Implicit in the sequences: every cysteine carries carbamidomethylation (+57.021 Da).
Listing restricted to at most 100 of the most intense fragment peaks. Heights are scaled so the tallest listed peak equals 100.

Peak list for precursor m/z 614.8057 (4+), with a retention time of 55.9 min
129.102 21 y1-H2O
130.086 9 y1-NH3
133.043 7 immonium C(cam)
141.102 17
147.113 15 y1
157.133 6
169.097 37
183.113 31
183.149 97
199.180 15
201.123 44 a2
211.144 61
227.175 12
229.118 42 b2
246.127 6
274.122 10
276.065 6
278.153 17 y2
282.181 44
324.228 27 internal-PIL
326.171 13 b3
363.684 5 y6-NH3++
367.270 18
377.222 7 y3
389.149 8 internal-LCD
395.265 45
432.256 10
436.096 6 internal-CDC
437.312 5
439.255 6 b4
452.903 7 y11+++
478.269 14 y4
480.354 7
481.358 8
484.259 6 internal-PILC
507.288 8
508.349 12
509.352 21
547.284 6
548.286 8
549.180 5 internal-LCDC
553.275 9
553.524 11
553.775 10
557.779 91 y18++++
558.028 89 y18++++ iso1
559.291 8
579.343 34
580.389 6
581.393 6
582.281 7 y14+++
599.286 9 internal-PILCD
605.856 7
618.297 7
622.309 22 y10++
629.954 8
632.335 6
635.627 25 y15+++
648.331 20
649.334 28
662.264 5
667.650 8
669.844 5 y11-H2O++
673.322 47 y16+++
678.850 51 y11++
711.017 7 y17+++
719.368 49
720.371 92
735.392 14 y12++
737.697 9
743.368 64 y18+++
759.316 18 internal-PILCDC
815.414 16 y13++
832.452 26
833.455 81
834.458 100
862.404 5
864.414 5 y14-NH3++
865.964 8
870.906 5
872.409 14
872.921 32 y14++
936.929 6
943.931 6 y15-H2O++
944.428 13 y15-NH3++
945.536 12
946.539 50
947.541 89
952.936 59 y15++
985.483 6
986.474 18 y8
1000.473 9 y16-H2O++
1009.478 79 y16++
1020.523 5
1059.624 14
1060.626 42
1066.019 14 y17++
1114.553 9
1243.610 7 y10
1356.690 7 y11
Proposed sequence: LDPILCDCILEKNEQHTVMK, 0.99
Elemental formula: C104H174N28O34S3; Monoisotopic mass: 2455.1909 Da; Error: +1.1 ppm; Share of listed intensity explained: 43%; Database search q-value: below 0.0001; Organism: Homo sapiens; Precursor neutral mass: 2455.194 Da; Order not shown by the fragments: L1-D2, E11-K12, N13-H16

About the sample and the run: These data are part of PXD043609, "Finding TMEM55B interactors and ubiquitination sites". The sample was obtained from Homo sapiens. The sample: strain: U2OS; material: cells; genotype: overexpression of TMEM55B-GFP; extract: GFP immunoprecipitation, gel bands. The peptides come from proteins digested with trypsin. MS2 spectra: HCD, acquired on Orbitrap Fusion Lumos.